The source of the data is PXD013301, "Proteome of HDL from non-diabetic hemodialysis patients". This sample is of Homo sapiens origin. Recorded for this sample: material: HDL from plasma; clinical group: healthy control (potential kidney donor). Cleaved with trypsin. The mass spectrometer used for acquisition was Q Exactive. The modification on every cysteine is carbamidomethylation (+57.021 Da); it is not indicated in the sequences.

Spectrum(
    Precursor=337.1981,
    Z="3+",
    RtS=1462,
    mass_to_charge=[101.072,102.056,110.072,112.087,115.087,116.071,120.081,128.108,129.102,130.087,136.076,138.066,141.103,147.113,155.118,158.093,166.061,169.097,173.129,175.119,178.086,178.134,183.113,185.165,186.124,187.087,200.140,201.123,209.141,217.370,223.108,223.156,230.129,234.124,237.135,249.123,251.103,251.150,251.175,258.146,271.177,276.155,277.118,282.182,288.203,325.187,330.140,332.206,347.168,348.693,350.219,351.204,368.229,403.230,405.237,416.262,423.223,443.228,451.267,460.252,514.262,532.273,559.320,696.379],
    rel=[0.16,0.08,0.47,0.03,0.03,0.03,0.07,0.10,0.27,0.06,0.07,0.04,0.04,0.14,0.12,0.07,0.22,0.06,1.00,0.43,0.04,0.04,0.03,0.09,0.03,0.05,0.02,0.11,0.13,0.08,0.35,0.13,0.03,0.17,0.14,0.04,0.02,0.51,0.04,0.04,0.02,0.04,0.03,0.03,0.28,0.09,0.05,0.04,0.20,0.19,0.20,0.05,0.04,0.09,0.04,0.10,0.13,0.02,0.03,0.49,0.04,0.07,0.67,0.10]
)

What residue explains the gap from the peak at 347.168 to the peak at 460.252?
The gap comes to 113.084. The residue that fits is leucine or isoleucine (L/I), residue mass 113.084.

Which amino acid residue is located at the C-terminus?
Arginine, i.e. R.

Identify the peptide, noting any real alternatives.
TVLHVLGDR [99%]

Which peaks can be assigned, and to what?
* 175.12 = y(1)
* 347.17 = y(3)
* 460.25 = y(4)
* 559.32 = y(5)
* 696.38 = y(6)
* 348.69 = y(6) 2+
* 405.24 = y(7) 2+
* 201.12 = b(2)
* 451.27 = b(4)
* 158.09 = y(1)-NH3
* 330.14 = y(3)-NH3
* 443.23 = y(4)-NH3
* 183.11 = b(2)-H2O
* 173.13 = a(2)
* 209.14 = int. HV-CO
* 223.16 = int. LH-CO
* 237.14 = int. HV
* 251.15 = int. LH
* 350.22 = int. VLH
* 110.07 = immonium H
* 112.09 = immonium R-NH3

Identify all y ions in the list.
y1, y3, y4, y5, y6 and y7.

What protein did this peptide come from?
Megakaryocyte and platelet inhibitory receptor G6b (MPIG6B, O95866), residues 118 to 126.